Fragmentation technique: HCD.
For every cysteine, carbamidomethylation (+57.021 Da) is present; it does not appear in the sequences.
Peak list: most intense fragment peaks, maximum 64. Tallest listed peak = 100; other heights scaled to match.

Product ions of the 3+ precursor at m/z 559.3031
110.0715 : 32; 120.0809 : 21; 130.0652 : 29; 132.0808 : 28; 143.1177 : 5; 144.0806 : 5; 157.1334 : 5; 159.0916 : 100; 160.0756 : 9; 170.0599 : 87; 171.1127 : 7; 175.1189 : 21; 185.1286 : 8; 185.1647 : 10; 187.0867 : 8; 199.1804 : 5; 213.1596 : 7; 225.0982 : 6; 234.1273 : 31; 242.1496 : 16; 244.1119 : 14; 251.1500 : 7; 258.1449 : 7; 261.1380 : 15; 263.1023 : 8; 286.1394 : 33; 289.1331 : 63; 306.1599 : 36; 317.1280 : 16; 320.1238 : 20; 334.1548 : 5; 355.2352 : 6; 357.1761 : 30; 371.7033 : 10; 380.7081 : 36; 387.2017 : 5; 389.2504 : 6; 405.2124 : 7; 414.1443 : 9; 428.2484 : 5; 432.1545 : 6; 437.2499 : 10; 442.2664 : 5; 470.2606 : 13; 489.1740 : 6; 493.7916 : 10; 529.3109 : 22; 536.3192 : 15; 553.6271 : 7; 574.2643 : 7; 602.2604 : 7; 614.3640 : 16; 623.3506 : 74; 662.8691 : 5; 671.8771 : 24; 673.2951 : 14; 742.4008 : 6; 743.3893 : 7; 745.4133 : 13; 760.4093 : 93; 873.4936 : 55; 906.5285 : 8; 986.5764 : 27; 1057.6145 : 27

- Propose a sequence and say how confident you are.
  WFDGLALLHSFTIR
Match probability: 99%
Not ruled out: none

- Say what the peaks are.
  175.1189 (y1); 389.2504 (y3); 536.3192 (y4); 623.3506 (y5); 760.4093 (y6); 380.7081 (y6^2); 873.4936 (y7); 437.2499 (y7^2); 986.5764 (y8); 493.7916 (y8^2); 1057.6145 (y9); 529.3109 (y9^2); 614.3640 (y11^2); 671.8771 (y12^2); 745.4133 (y13^2); 334.1548 (b2); 742.4008 (y6-18); 743.3893 (y6-17); 371.7033 (y6-18^2); 428.2484 (y7-18^2); 662.8691 (y12-18^2); 306.1599 (a2); 553.6271 (precursor-17^3); 143.1177 (internal GL-28); 157.1334 (internal LA-28); 171.1127 (internal GL); 185.1286 (internal LA); 225.0982 (internal HS); 242.1496 (internal GLA); 251.1500 (internal LH); 263.1023 (internal FD); 286.1394 (internal DGL); 320.1238 (internal FDG); 355.2352 (internal GLAL); 357.1761 (internal DGLA); 110.0715 (imm H); 120.0809 (imm F); 159.0916 (imm W)

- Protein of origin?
  Beta,beta-carotene 15,15'-dioxygenase (BCO1, Q9HAY6), residues 50 to 63.

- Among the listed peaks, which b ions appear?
  b2.

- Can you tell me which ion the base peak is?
  The signal at m/z 159.0916 is annotated imm W: the immonium ion of tryptophan.

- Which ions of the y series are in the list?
  y1, y3, y4, y5, y6, y7, y8, y9, y11, y12 and y13.